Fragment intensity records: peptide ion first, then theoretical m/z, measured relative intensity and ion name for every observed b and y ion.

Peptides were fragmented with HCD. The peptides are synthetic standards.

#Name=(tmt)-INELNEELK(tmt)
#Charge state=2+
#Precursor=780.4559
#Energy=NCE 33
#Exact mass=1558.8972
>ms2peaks
376.276   100 [y_1]
343.254   88 [b_1]
586.340   82 [b_3]
489.360   71 [y_2]
861.488   47 [y_5]
457.297   44 [b_2]
618.402   42 [y_3]
1217.657   42 [y_8]
699.424   38 [b_4]
1071.552   38 [b_7]
974.572   32 [y_6]
813.467   29 [b_5]
942.509   26 [b_6]
747.445   25 [y_4]
1184.636   17 [b_8]
1103.615   13 [y_7]

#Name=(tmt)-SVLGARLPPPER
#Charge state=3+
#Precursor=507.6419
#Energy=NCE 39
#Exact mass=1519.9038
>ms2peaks
175.119   100 [y_1]
407.261   98 [b_6(2+)]
463.803   96 [b_7(2+)]
595.320   88 [y_5]
673.903   48 [b_11(2+)]
498.267   32 [y_4]
529.355   23 [b_3]
586.376   23 [b_4]
708.404   23 [y_6]
416.271   22 [b_2]
298.164   21 [y_5(2+)]
657.413   17 [b_5]
512.329   13 [b_8(2+)]
560.856   13 [b_9(2+)]
317.202   10 [b_1]
401.214   10 [y_3]
602.862   7 [y_11(2+)]
249.637   6 [y_4(2+)]
609.382   6 [b_10(2+)]
553.327   5 [y_10(2+)]
496.785   4 [y_9(2+)]
432.756   2 [y_7(2+)]
813.514   2 [b_6]

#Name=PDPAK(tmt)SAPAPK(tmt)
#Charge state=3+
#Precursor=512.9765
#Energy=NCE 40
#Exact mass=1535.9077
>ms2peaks
473.328   100 [y_2]
641.418   46 [y_4]
213.087   25 [b_2]
662.921   15 [y_9(2+)]
376.276   14 [y_1]
544.366   11 [y_3]
237.168   9 [y_2(2+)]
614.395   5 [y_8(2+)]
799.488   4 [y_6]
369.721   3 [b_5(2+)]
413.237   3 [b_6(2+)]
448.756   3 [b_7(2+)]
578.876   3 [y_7(2+)]
310.140   2 [b_3]
712.456   2 [y_5]
720.435   2 [y_10(2+)]